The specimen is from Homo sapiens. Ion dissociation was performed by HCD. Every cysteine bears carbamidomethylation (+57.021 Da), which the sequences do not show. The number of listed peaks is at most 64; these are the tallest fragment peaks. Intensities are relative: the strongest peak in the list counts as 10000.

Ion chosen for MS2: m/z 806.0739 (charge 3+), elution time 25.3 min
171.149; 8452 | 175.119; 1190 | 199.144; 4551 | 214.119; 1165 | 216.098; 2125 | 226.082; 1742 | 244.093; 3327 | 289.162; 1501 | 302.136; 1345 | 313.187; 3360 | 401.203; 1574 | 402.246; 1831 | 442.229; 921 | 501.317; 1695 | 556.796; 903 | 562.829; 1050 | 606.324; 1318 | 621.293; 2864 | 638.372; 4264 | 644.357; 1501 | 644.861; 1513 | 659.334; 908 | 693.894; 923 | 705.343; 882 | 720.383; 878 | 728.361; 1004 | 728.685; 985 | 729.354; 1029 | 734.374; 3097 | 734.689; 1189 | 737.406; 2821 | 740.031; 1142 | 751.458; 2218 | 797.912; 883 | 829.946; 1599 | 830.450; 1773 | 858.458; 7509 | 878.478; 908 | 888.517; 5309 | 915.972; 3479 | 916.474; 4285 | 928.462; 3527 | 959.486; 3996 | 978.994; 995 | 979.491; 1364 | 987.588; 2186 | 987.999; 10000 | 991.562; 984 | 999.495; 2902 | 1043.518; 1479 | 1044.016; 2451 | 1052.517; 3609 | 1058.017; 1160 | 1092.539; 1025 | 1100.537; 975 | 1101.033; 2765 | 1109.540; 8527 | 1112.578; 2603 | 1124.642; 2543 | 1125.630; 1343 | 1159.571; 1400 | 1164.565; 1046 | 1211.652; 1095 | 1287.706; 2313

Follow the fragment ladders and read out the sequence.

Precursor (3+) at m/z 806.0739: neutral mass 2415.200 Da.

The y ions, taken from the C-terminus, build up from water plus a proton (19.018):
y1 175.119: +156.101 = R
y? 289.162: +114.043 = tentatively N, or G + G
y? 402.246: +113.084 = L/I
y? 501.317: +99.071 = V
y? 638.372: +137.055 = H
y? 751.458: +113.086 = L/I
y? 888.517: +137.059 = H
y? 987.588: +99.071 = V
y? 1124.642: +137.054 = H
y? 1287.706: +163.064 = Y
Taking the last y ion from MH+ leaves 1128.50 = an open gap

b series, reading in from the N-terminus, initial value a proton (1.007):
b2 199.144: +198.137 = tentatively V + V
b3 313.187: +114.043 = N
b4 442.229: +129.042 = E

Joining the ladders at b 442.229 and y 1287.706: 687.28 = an open gap

Reading, N- to C-terminus: [gap 198.137]NE[gap 687.28]YHVHLHVL[gap 114.043]R (unresolved stretches are given as masses). Leu and Ile weigh the same, so both are written L.

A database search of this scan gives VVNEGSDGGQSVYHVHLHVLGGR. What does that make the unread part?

VV weighs 198.137, for the gap of 198.137.
GSDGGQSV weighs 687.282, for the gap of 687.28.
GG weighs 114.043, for the gap of 114.043.
The whole peptide comes to 2415.204 Da, against 2415.200 measured.

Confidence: 0.99
Ion assignments:
171.149 a2
175.119 y1
199.144 b2
214.119 int. VN
216.098 int. QS
226.082 int. NE-H2O
244.093 int. NE
289.162 y3
313.187 b3
402.246 y4
442.229 b4
501.317 y5
562.829 y10^2
638.372 y6
644.357 y11^2
644.861 y11^2 M+1
693.894 y12^2
737.406 y13^2
740.031 y21^3
751.458 y7
829.946 y15^2
830.450 y15^2 M+1
858.458 y16^2
888.517 y8
915.972 y17^2
916.474 y17^2 M+1
959.486 y18^2
978.994 y19-H2O^2
979.491 y19-NH3^2
987.588 y9
987.999 y19^2
1043.518 y20-H2O^2
1044.016 y20-NH3^2
1052.517 y20^2
1100.537 y21-H2O^2
1101.033 y21-NH3^2
1109.540 y21^2
1124.642 y10
1287.706 y11